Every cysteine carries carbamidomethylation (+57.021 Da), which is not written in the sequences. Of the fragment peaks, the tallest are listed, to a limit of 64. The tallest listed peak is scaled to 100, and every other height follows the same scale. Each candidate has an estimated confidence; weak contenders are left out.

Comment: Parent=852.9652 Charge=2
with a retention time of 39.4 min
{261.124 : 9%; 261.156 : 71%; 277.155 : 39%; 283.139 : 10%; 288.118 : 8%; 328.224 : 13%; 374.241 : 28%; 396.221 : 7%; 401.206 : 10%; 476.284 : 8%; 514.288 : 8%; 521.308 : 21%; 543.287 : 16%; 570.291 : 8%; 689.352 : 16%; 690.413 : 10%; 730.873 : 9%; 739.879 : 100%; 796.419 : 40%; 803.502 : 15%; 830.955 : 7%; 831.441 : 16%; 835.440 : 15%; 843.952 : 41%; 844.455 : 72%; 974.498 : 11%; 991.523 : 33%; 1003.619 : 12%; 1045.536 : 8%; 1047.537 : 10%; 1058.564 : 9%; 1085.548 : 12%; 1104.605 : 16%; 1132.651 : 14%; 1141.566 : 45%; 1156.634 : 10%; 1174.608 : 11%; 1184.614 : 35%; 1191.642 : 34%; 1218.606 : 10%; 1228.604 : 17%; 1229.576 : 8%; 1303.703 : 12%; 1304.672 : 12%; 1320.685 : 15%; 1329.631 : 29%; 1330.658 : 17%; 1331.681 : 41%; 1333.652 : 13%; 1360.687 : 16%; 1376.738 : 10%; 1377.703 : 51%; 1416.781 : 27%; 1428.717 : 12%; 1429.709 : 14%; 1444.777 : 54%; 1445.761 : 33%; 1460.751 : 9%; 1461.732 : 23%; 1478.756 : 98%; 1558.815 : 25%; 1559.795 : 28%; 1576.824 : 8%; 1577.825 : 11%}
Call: unidentified
Neutral mass: 1703.916 Da

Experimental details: Sample species: Myxococcus xanthus. Sample details: material: cells; treatment: biotin 100 µM and cephalexin 35 µg/ml; time: 4 h; medium: 1% CTT liquid medium; extract: streptavidin enrichment of biotinylated proteins, on-bead tryptic digest. Cleaved with trypsin. Measured on Orbitrap Exploris 480 (HCD).